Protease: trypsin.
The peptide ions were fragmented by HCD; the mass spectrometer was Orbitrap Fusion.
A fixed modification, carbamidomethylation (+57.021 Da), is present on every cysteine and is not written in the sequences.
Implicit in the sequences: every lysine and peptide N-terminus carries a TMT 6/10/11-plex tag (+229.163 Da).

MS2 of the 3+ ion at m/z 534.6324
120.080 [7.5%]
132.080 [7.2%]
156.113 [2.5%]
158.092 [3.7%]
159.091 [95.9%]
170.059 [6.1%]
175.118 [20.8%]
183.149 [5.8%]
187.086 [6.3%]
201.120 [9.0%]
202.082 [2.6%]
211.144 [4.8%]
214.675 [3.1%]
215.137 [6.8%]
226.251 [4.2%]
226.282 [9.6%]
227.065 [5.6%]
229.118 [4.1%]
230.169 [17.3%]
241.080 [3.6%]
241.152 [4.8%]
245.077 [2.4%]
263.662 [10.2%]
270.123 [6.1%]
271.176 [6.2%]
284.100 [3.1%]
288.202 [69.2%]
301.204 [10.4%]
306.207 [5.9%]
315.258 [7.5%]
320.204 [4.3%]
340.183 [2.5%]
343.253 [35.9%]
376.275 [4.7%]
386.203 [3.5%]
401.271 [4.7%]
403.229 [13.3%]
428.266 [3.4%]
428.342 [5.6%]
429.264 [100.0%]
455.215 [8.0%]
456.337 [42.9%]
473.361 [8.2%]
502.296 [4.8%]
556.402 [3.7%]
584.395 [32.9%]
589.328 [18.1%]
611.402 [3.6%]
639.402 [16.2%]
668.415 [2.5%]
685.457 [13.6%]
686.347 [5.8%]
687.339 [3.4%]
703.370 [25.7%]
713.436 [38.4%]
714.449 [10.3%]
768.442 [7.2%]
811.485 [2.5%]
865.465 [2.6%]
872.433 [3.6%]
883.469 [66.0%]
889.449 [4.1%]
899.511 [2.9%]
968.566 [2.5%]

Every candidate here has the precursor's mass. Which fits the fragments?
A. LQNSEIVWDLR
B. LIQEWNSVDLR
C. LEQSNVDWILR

B (LIQEWNSVDLR).

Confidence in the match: very strong
Peak labels: 159.091 -> imm W; 288.202 -> y2; 456.337 -> b2; 713.436 -> b4; 343.253 -> b1; 584.395 -> b3; 703.370 -> y6; 175.118 -> y1; 589.328 -> y5; 230.169 -> tag ion; 403.229 -> y3; 315.258 -> a1; 271.176 -> y2-NH3; 686.347 -> y6-NH3; 428.342 -> a2; 502.296 -> y4; 229.118 -> internal DL; 889.449 -> y7; 158.092 -> y1-NH3; 556.402 -> a3; 386.203 -> y3-NH3; 899.511 -> b5; 202.082 -> internal NS